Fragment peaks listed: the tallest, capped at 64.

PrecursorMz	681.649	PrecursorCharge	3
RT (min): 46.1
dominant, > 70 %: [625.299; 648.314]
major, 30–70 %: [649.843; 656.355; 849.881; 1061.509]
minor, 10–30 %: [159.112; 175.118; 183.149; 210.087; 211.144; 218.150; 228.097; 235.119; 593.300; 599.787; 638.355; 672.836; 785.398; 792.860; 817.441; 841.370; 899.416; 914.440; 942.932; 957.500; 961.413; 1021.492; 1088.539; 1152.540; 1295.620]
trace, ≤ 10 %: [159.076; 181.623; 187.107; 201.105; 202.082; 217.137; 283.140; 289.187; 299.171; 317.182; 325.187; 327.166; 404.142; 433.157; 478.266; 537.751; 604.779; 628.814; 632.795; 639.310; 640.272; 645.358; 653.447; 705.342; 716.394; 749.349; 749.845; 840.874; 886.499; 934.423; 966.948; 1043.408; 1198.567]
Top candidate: ASSVNSSDPHFEEPGPMVR
Est. probability: 0.99
Not ruled out: nothing close
Modifications: none
Elemental formula: C86H131N25O31S
Theoretical neutral mass: 2041.9164 Da
Neutral mass: 2041.925 Da
What each peak is: 175.12 y1, 656.36 y6, 785.40 y7, 914.44 y8, 1061.51 y9, 1198.57 y10, 599.79 y10^2, 1295.62 y11, 648.31 y11^2, 749.35 y13^2, 792.86 y14^2, 849.88 y15^2, 899.42 y16^2, 942.93 y17^2, 159.08 b2, 639.31 y11-H2O^2, 840.87 y15-H2O^2, 841.37 y15-NH3^2, 934.42 y17-NH3^2, 228.10 b3-H2O, 327.17 b4-H2O, 159.11 int(SV-CO), 187.11 int(SV), 202.08 int(NS), 235.12 int(PH), 404.14 int(NSSD), 640.27 int(PHFEE), 749.85 y13^2 13C
Looks chimeric with: LPMGM[+15.9949]TAENLAAK (2+, m/z 681.84): 211.14 b2, 218.15 y2, 289.19 y3, 645.36 y6, 716.39 y7, 817.44 y8, 961.41 b9, 1021.49 y10, 1152.54 y11

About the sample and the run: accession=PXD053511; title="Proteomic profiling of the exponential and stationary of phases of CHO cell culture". The sample material stems from Cricetulus griseus. Sample conditions: strain: CHO-K1GS (non-antibody producing); material: cell pellet; medium: CD FortiCHO with 4 mM L-glutamine; treatment: cycloheximide before harvest; dose: 100 µg/ml for 5 min; time: 96 h (exponential phase). The peptides come from proteins digested with trypsin. Spectra were recorded on Orbitrap Eclipse using HCD fragmentation.